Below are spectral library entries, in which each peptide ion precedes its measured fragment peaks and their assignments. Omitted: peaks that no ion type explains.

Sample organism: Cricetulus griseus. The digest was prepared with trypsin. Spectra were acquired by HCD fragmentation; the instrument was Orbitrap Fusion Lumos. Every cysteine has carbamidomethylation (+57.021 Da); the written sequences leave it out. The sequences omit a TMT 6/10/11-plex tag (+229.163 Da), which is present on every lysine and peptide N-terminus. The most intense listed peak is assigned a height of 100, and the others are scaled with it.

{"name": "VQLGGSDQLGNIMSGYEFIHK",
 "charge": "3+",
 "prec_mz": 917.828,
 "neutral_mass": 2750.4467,
 "peaks": {"120.081": [15, "imm F"], "136.076": [15, "imm Y"], "230.170": [100, "cleaved tag"], "257.171": [14, "y(2)²⁺"], "329.239": [20, "b(1)"], "376.276": [67, "y(1)"], "457.297": [37, "b(2)"], "513.335": [79, "y(2)"], "570.381": [33, "b(3)"], "626.418": [25, "y(3)"], "627.404": [23, "b(4)"], "667.393": [49, "b(5)-NH3"], "684.424": [21, "b(5)"], "771.456": [22, "b(6)"], "773.487": [18, "y(4)"], "886.483": [55, "b(7)"], "902.529": [13, "y(5)"], "986.547": [10, "a(8)"], "1014.541": [67, "b(8)"], "1122.616": [12, "y(7)"], "1127.626": [16, "b(9)"], "1184.646": [14, "b(10)"], "1209.647": [19, "y(8)"], "1298.690": [29, "b(11)"], "1340.686": [16, "y(9)"]}}
Assignment confidence: 0.99

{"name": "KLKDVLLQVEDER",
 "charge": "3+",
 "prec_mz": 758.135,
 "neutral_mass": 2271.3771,
 "peaks": {"175.119": [32, "y(1)"], "230.171": [77, "cleaved tag"], "287.136": [6, "y(2)-NH3"], "304.162": [100, "y(2)"], "419.189": [7, "y(3)"], "586.903": [56, "b(4)²⁺"], "587.430": [6, "b(1)"], "636.438": [15, "b(5)²⁺"], "692.980": [22, "b(6)²⁺"], "700.513": [5, "b(2)"], "749.522": [16, "b(7)²⁺"], "813.551": [20, "b(8)²⁺"], "888.443": [8, "y(7)"], "985.120": [21, "b(11)²⁺"], "1001.528": [7, "y(8)"], "1100.595": [23, "y(9)"], "1215.621": [5, "y(10)"]}}
Assignment confidence: 0.99